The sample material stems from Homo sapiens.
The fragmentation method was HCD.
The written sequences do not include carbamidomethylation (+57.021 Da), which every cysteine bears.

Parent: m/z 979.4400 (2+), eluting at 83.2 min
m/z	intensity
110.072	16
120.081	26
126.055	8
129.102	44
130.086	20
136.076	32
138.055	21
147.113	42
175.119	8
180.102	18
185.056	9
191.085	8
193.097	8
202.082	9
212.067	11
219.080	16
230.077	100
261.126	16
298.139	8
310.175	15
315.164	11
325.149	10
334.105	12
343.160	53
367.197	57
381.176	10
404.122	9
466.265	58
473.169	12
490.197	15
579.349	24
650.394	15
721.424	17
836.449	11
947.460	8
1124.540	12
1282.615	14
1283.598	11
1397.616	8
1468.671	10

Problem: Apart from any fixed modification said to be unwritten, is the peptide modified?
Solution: Modified: yes (oxidation on M4).

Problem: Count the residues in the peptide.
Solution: Number of residues: 18.

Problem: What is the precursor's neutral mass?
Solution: Result 1956.865 Da; calc: (m/z − 1.00728) × 2.

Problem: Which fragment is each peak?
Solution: y1-H2O at 129.102; y1-NH3 at 130.086; imm. Y at 136.076; y1 at 147.113; internal M(+15.99)A-CO at 191.085; a2 at 202.082; b2-H2O at 212.067; internal M(+15.99)A at 219.080; b2 at 230.077; internal LM(+15.99) at 261.126; y2 at 310.175; a3 at 315.164; b3-H2O at 325.149; internal M(+15.99)AD at 334.105; b3 at 343.160; y3 at 367.197; internal CQD at 404.122; y4 at 466.265; b4-NH3 at 473.169; b4 at 490.197; y5 at 579.349; y7 at 721.424; y8 at 836.449; y10 at 1124.540; y12 at 1282.615; y14 at 1468.671

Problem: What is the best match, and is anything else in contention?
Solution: DNLM(+15.99)ADGTCQDAAIVGYK [0.99]

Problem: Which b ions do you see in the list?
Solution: b2, b3 and b4.